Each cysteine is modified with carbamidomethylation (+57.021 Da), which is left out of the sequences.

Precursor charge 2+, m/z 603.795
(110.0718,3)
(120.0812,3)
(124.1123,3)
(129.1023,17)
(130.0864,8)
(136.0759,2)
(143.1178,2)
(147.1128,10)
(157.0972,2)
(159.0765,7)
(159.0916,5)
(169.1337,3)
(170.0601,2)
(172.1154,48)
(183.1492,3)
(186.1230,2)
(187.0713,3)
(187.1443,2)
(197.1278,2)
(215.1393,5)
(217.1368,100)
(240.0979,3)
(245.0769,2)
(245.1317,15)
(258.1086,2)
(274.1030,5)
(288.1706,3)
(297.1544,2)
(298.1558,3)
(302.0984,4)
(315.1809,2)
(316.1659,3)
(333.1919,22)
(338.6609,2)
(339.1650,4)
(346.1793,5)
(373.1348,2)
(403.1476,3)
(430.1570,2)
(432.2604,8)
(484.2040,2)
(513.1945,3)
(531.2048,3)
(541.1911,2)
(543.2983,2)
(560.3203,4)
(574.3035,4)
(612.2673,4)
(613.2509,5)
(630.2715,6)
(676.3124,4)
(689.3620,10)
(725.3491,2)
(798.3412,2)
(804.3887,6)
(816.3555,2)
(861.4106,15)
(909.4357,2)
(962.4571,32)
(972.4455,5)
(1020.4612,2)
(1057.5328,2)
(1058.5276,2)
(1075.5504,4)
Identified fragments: 129.1023 is y1-H2O, 130.0864 is y1-NH3, 147.1128 is y1, 159.0765 is int. TG, 159.0916 is imm W, 187.1443 is int. LT-CO, 197.1278 is int. LT-H2O, 215.1393 is int. LT, 217.1368 is a2, 240.0979 is int. EQ-H2O, 245.0769 is int. DE, 245.1317 is b2, 258.1086 is int. EQ, 274.1030 is int. TGD, 302.0984 is int. GDE, 315.1809 is y2-H2O, 316.1659 is y2-NH3, 333.1919 is y2, 346.1793 is b3, 373.1348 is int. DEQ, 403.1476 is int. TGDE, 430.1570 is int. GDEQ, 432.2604 is y3, 560.3203 is y4, 689.3620 is y5, 804.3887 is y6, 861.4106 is y7, 962.4571 is y8, 1057.5328 is y9-H2O, 1058.5276 is y9-H2O iso1, 1075.5504 is y9
ID: MLTGDEQVWK - very high
PTMs: none | Elemental formula: C53H83N13O17S | Calculated mass: 1205.5751 Da | Bond coverage: 9 of 9 | Organism: Homo sapiens | Measured neutral mass: 1205.575 Da | Order not shown by the fragments: none

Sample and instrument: The sample was prepared from Homo sapiens. The spectra were recorded with HCD fragmentation.